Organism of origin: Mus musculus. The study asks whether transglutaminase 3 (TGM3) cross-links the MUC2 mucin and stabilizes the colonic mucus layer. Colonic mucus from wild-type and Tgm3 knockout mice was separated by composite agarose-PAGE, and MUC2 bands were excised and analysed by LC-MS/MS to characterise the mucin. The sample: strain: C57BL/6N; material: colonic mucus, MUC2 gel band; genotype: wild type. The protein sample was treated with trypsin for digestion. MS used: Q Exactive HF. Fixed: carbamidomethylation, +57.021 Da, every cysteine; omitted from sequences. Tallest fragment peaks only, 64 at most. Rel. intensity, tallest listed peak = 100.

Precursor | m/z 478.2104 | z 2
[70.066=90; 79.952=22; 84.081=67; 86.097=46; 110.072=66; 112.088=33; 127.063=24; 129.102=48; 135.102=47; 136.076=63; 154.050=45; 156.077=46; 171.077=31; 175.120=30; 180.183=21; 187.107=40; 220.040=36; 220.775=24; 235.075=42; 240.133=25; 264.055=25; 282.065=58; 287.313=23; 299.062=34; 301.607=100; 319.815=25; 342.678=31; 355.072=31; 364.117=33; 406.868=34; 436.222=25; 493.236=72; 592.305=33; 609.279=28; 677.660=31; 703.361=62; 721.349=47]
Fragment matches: 112.088 is R-NH3 immonium, 171.077 is b2-CH4SO+, 175.120 is y1+, 235.075 is b2+, 364.117 is b3+, 436.222 is y4+, 493.236 is y5+, 592.305 is y6+, 721.349 is y7+
Plausible peptides:
- SM(ox)EVGSSSR (prob. 99%)
Chemical formula: C35H62N12O17S
Precursor error: -1.5 ppm
Matched intensity: 22%
Backbone bonds with an ion: 5 of 8
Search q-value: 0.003
From protein: Unconventional myosin-VIIb (Myo7b, Q99MZ6)
Location: 1809-1817
Species: Mus musculus
Precursor neutral mass: 954.406 Da
Order not fixed by the main ion series: S1-M2